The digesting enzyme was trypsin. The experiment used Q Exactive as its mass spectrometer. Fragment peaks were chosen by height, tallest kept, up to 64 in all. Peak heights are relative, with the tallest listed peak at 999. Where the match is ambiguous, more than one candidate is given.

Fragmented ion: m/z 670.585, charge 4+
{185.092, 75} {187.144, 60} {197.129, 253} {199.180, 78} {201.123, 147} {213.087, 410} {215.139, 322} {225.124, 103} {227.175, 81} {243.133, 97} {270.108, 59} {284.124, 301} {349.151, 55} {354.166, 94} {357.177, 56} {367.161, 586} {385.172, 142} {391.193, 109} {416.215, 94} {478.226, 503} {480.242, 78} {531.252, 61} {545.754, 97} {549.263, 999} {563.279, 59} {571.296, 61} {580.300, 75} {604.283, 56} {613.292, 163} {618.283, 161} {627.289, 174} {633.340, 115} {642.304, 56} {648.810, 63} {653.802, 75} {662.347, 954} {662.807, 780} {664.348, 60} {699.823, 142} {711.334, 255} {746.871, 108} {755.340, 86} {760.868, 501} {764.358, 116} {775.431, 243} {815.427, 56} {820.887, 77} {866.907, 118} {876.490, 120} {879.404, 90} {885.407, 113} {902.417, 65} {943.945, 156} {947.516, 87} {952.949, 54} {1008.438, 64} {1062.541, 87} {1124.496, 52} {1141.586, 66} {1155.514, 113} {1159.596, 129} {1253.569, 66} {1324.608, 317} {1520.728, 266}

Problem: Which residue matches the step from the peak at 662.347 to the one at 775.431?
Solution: The gap is 113.084, which matches leucine or isoleucine (L/I), residue mass 113.084.

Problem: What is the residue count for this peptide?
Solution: A total of 25 residues.

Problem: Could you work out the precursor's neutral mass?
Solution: 2678.311 Da, calculated as (m/z − 1.00728) × 4.

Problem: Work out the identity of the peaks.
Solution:
  391.19 y3
  478.23 y4
  549.26 y5
  662.35 y6
  775.43 y7
  947.52 y9
  1062.54 y10
  1159.60 y11
  580.30 y11++
  201.12 b2
  416.22 b7++
  545.75 b10++
  1253.57 b11
  627.29 b11++
  1324.61 b12
  662.81 b12++
  711.33 b13++
  1520.73 b14
  760.87 b14++
  866.91 b16++
  902.42 b17++
  952.95 b18++
  531.25 y5-H2O
  1141.59 y11-H2O
  571.30 y11-H2O++
  618.28 b11-H2O++
  653.80 b12-H2O++
  943.95 b18-H2O++
  185.09 internal PD-CO
  187.14 internal TL-CO
  197.13 internal PV
  199.18 internal LL-CO
  213.09 internal PD
  215.14 internal TL
  227.18 internal LL
  284.12 internal PDA
  385.17 internal PDAT
  480.24 internal PVPDA

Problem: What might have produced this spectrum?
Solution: TVVAHWHGDSYAPVPDATLLASTDR
How sure: 0.99

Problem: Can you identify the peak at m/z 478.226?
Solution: Ion y4 is the peak at m/z 478.226: the last 4 residues (STDR), charge 1+.

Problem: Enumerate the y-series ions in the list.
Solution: y3, y4, y5, y6, y7, y9, y10 and y11.